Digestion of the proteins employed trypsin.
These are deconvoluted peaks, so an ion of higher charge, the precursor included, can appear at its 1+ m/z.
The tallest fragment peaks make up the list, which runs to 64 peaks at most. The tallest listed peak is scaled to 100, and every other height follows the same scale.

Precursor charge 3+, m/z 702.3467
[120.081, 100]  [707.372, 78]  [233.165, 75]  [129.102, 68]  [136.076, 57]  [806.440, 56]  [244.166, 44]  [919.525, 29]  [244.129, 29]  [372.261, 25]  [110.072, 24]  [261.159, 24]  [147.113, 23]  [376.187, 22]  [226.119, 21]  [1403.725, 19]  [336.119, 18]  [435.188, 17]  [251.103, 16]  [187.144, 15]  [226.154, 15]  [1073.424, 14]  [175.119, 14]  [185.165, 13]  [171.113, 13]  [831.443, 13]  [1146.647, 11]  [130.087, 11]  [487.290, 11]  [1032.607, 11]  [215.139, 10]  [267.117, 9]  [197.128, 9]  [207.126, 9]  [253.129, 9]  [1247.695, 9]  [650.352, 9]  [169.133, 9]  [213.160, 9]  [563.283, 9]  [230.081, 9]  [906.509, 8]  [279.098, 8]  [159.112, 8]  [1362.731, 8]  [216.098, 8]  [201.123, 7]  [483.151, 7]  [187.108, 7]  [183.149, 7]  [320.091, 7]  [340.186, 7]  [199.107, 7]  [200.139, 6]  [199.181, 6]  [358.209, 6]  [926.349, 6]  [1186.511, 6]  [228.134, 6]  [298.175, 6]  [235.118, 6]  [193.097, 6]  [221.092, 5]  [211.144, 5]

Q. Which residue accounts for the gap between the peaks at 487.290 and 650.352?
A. Taking the difference yields 163.062, in agreement with tyrosine (Y), residue mass 163.063.

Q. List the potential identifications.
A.
1. IFDYGM(ox)DTNLLVGYDKPK (prob. 99%)

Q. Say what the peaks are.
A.
y1 147.113
y2 244.166
y3 372.261
y4 487.290
y5 650.352
y6 707.372
y7 806.440
y8 919.525
y9 1032.607
y10 1146.647
y11 1247.695
y12 1362.731
b2 261.159
b3 376.187
b9 1073.424
b10 1186.511
y1-H2O 129.102
y1-NH3 130.087
y2-H2O 226.154
a2 233.165
internal LV-CO 185.165
internal YG-CO 193.097
internal NL-CO 200.139
internal LV 213.160
internal TN 216.098
internal YG 221.092
internal NL 228.134
internal DK 244.129
internal DY-CO 251.103
internal DY 279.098
internal GM(ox)D 320.091
internal DYG 336.119
internal VGYD 435.188
internal DYGM(ox) 483.151
imm. F 120.081
imm. Y 136.076

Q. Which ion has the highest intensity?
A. The peak at m/z 120.081 is imm. F: the immonium ion of phenylalanine.

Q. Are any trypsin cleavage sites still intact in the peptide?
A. Missed cleavages: none.